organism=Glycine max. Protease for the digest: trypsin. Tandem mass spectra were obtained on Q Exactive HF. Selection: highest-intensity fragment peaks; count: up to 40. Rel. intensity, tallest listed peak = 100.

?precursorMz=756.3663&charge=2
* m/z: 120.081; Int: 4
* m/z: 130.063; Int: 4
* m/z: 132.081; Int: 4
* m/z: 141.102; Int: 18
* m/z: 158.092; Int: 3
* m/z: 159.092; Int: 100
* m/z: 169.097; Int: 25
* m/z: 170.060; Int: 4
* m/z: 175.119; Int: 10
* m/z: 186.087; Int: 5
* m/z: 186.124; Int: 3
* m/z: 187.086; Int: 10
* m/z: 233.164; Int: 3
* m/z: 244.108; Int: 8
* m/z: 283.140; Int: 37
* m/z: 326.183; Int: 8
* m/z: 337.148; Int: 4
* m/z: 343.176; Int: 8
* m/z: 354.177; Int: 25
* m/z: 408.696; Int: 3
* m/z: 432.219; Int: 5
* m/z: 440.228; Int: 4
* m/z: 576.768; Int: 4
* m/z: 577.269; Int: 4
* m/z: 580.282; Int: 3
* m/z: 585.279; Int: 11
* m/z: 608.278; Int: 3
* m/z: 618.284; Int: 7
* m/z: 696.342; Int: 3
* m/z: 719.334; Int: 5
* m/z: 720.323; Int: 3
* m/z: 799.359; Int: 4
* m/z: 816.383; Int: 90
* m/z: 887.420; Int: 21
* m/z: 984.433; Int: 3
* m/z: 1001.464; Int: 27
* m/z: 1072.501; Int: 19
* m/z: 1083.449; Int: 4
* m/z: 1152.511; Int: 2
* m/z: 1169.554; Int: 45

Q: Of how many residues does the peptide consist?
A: Its length is 14 residues.

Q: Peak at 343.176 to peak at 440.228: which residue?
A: Spacing 97.052 -> proline (P), residue mass 97.053.

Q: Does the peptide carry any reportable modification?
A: No, nothing to report.

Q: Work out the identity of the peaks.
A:
y1 175.119
y3 432.219
y5 618.284
y6 719.334
y7 816.383
y7^2 408.696
y8 887.420
y9 1001.464
y10 1072.501
y11 1169.554
y11^2 585.279
b3 343.176
b4 440.228
b7 696.342
y1-NH3 158.092
y7-NH3 799.359
y9-NH3 984.433
y11-NH3^2 576.768
b6-NH3 608.278
internal PA-CO 141.102
internal PA 169.097
internal AN 186.087
internal GW 244.108
internal PAN 283.140
internal PANA 354.177
imm(W) 159.092
y11-NH3^2 13C 577.269

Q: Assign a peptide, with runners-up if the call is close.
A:
  VGWPANAPTGEQER - confident, 99%